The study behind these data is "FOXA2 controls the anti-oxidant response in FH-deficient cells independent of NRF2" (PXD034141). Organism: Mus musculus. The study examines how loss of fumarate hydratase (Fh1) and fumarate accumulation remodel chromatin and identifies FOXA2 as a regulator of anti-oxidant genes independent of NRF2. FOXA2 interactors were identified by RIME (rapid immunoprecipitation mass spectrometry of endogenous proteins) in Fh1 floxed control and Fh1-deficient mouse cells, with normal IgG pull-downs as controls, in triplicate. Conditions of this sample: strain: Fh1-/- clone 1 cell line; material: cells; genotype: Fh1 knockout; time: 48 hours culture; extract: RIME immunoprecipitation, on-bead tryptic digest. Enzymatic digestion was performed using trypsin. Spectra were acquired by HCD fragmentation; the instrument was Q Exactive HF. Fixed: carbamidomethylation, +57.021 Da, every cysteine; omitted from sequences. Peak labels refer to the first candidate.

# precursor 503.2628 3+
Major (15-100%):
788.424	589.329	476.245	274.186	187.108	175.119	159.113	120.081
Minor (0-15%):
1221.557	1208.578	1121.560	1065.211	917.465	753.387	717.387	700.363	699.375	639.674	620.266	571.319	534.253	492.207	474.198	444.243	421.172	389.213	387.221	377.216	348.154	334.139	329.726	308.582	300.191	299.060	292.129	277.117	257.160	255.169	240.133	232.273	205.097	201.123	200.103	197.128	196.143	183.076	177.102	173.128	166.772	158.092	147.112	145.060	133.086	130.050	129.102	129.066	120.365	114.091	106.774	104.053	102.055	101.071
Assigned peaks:
- 175.119: y1 +R
- 274.186: y2 +V
- 389.213: y3 +D
- 476.245: y4 +S
- 589.329: y5 +L
- 717.387: y6 +Q
- 788.424: y7 +A
- 917.465: y8 +E
- 1121.560: y10 +GF
- 1208.578: y11 +S
- 187.108: b2 +SV
- 300.191: b3 +I
- 387.221: b4 +S
- 444.243: b5 +G
- 158.092: y1-NH3
- 257.160: y2-NH3
- 571.319: y5-H2O
- 699.375: y6-H2O
- 700.363: y6-NH3
- 159.113: a2
- 145.060: internal SG
- 173.128: internal IS-CO
- 177.102: internal GF-CO
- 200.103: internal AQ
- 201.123: internal IS
- 205.097: internal GF
- 277.117: internal FE
- 292.129: internal SGF
- 334.139: internal GFE
- 348.154: internal FEA
- 421.172: internal SGFE
- 101.071: immonium Q
- 102.055: immonium E
- 120.081: immonium F
Candidates:
1) SVISGFEAQLSDVR (high, 99%)
Elemental formula: C65H106N18O23
Calculated mass: 1506.7678 Da
Error: -0.8 ppm
Share of listed intensity explained: 83%
Protein match: Keratin, type I cytoskeletal 19 (Krt19, P19001)
Organism: Mus musculus